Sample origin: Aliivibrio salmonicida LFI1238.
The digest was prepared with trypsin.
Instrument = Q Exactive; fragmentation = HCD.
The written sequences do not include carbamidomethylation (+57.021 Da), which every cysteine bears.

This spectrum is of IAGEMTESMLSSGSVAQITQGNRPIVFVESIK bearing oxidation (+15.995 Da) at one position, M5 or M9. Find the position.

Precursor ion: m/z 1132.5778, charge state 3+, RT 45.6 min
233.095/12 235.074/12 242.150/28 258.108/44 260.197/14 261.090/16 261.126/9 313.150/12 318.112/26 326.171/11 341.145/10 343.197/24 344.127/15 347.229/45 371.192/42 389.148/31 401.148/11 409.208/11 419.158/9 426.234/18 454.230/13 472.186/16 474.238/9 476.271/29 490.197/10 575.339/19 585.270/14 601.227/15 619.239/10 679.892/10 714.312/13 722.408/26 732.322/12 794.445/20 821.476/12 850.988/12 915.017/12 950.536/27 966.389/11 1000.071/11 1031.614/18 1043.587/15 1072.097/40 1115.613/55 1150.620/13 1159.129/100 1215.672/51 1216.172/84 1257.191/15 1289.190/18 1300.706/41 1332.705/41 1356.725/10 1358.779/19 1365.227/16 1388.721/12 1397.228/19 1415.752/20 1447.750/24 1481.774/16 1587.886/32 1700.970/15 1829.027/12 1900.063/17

Site = M9; peptide = IAGEMTESM(+15.99)LSSGSVAQITQGNRPIVFVESIK. A modification at M9 accounts for y25++ at 1332.705, y26++ at 1397.228 and y27++ at 1447.750, whereas one at M5 does not.

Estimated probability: 0.99
Peak annotations:
internal-MT 233.095
internal-SM(+15.99) 235.074
b3+ 242.150
internal-AGE 258.108
y2+ 260.197
internal-EM 261.090
internal-M(+15.99)L 261.126
internal-GEM 318.112
a4+ 343.197
y3+ 347.229
b4+ 371.192
internal-AGEM 389.148
internal-GEMT 419.158
y4+ 476.271
y5+ 575.339
b6-H2O+ 585.270
y12++ 679.892
b7-H2O+ 714.312
y6+ 722.408
b7+ 732.322
y14++ 794.445
y7+ 821.476
y15++ 850.988
y16++ 915.017
y17++ 950.536
b9+ 966.389
y18++ 1000.071
y9+ 1031.614
y19++ 1043.587
y20++ 1072.097
y21++ 1115.613
y22-NH3++ 1150.620
y22++ 1159.129
y23++ 1215.672
y23++ M+1 1216.172
y24-CH4SO++ 1257.191
y24++ 1289.190
y25-CH4SO++ 1300.706
y25++ 1332.705
y12+ 1358.779
y26-CH4SO++ 1365.227
y26-NH3++ 1388.721
y26++ 1397.228
y27-CH4SO++ 1415.752
y27++ 1447.750
y14+ 1587.886
y15+ 1700.970
y16+ 1829.027
y17+ 1900.063